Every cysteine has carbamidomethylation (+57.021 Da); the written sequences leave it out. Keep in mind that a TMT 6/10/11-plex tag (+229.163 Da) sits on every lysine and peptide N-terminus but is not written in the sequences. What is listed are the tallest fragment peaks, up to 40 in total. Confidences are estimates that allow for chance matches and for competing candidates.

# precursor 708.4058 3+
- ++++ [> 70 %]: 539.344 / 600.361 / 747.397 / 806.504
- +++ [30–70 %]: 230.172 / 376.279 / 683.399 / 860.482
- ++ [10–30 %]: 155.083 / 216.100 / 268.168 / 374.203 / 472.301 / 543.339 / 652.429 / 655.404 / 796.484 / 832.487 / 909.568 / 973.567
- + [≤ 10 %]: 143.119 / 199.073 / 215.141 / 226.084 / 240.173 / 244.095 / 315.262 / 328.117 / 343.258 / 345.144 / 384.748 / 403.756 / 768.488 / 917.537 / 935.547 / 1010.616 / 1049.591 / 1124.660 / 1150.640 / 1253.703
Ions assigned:
m/z 376.279: y1+ +K
m/z 539.344: y2+ +Y
m/z 652.429: y3+ +I
m/z 806.504: y5+ +PG
m/z 403.756: y5++
m/z 935.547: y6+ +E
m/z 1049.591: y7+ +N
m/z 1150.640: y8+ +T
m/z 343.258: b1+ +L
m/z 472.301: b2+ +E
m/z 543.339: b3+ +A
m/z 600.361: b4+ +G
m/z 747.397: b5+ +M[Oxidation]
m/z 860.482: b6+ +I
m/z 973.567: b7+ +L
m/z 917.537: y6-H2O+
m/z 683.399: b5-CH4SO+
m/z 796.484: b6-CH4SO+
m/z 909.568: b7-CH4SO+
m/z 1010.616: b8-CH4SO+
m/z 1124.660: b9-CH4SO+
m/z 1253.703: b10-CH4SO+
m/z 315.262: a1+
m/z 832.487: a6+
m/z 155.083: int. PG
m/z 215.141: int. LT
m/z 216.100: int. TN
m/z 226.084: int. NE-H2O
m/z 244.095: int. NE
m/z 268.168: int. PGI
m/z 345.144: int. TNE
m/z 230.172: whole tag
Ranked matches:
#1 LEAGM[Oxidation]ILTNEPGIYK, 0.99
PTMs: oxidation on M5; Molecular formula: C90[13C]8H161N19[15N]2O28S; Calculated monoisotopic mass: 2122.1750 Da; Error: +9.7 ppm; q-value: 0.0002; Protein: Peptidase M24 (Dhaf_4587, B8FWU0); Location: 493-507; Measured neutral mass: 2122.196 Da

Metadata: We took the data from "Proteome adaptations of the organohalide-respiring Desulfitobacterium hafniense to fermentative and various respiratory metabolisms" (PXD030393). The sample was obtained from Desulfitobacterium hafniense DCB-2. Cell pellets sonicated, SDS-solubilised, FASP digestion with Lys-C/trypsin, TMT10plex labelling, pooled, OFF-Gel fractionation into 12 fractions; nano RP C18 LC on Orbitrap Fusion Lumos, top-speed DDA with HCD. Recorded for this sample: strain: DCB-2; material: cells; extract: OFF-Gel peptide fraction; fraction: 02. Peptides were produced with trypsin as the protease. Instrument: Orbitrap Fusion Lumos; fragmentation: HCD.